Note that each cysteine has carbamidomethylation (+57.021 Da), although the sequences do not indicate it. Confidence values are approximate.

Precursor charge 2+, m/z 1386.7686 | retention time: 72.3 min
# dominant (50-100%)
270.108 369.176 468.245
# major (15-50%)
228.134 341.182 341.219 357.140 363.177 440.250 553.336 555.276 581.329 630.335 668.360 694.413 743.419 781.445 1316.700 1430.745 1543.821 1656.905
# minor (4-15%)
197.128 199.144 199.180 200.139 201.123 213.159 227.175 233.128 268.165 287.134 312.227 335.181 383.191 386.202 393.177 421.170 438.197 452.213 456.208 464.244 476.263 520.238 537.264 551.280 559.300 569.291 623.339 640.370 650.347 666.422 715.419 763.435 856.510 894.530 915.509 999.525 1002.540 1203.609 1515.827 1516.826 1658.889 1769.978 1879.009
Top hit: LSPGDVVIIPAGHPVAITASSNLNLLGF (tentative)
What each peak is: 201.123 (b_2), 452.213 (b_5-H2O), 551.280 (b_6-H2O), 569.291 (b_6), 640.370 (a_7), 650.347 (b_7-H2O), 668.360 (b_7), 763.435 (b_8-H2O), 781.445 (b_8), 894.530 (b_9), 1516.826 (y_15), 1879.009 (y_19)

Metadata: Digestion was done with trypsin. For these spectra the fragmentation method was HCD.